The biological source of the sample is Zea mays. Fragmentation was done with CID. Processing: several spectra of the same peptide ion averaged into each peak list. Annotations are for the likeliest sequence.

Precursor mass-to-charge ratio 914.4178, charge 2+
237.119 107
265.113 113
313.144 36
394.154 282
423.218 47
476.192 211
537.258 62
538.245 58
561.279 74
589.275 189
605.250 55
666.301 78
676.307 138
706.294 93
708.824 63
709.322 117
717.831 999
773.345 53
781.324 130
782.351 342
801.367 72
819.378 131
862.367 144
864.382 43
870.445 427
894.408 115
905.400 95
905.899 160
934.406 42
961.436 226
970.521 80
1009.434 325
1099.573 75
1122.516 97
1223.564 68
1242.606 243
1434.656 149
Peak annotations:
y3 +EFK 423.218
y4 +D 538.245
y5 +Q 666.301
y6 +D 781.324
y7 +L 894.408
y8 +D 1009.434
y9 +I 1122.516
y10 +T 1223.564
y12 +PN 1434.656
y12^2+ 717.831
y13^2+ +E 782.351
b2 +TY 265.113
b3 +E 394.154
b5 +PN 605.250
b6 +T 706.294
b7 +I 819.378
b8 +D 934.406
y12-H2O^2+ 708.824
y12-NH3^2+ 709.322
y13-H2O^2+ 773.345
b7-H2O 801.367
a2 237.119
precursor-H2O^2+ 905.400
precursor-NH3^2+ 905.899
internal-PNT 313.144
Candidates:
* TYEPNTIDLDQDEFK (prob. 0.99)
PTMs: none; Elemental formula: C80H118N18O31; Theoretical neutral mass: 1826.8210 Da; Order not fixed by the main ion series: T1-Y2, P4-N5, E13-K15